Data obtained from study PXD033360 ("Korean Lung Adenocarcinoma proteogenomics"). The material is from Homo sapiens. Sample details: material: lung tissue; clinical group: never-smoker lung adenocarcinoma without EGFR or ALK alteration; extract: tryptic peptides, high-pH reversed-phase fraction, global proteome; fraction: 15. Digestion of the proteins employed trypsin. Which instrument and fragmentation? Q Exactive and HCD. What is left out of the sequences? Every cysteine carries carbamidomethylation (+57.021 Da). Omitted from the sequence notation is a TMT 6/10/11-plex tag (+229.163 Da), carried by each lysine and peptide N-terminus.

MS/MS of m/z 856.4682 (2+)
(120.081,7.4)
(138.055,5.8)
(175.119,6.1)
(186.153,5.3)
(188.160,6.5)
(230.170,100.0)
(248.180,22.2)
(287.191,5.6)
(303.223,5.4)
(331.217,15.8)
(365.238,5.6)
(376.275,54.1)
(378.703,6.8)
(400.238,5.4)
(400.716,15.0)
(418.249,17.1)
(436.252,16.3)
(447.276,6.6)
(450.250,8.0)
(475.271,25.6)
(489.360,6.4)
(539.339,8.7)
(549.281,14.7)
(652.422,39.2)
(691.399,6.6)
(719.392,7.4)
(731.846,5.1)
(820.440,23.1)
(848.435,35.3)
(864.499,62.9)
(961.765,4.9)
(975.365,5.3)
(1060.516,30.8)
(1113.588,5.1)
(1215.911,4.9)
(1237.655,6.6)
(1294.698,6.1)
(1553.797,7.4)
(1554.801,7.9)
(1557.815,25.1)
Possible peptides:
1) TSGPFEPDLYK: 0.99
Mods: only the fixed ones | Calculated monoisotopic mass: 1710.9234 Da | Explained intensity: 71% | Residues the ladder does not order: P4-F5, P7-D8
Fragment matches: F immonium (120.081) | whole tag (230.170) | a1 (303.223) | b1 (331.217) | y1 (376.275) | b2-H2O (400.238) | b2 (418.249) | a3 (447.276) | b3 (475.271) | y2 (539.339) | y3 (652.422) | a5 (691.399) | b5 (719.392) | a6 (820.440) | b6 (848.435) | y5 (864.499) | b8 (1060.516) | y8 (1237.655) | y9 (1294.698)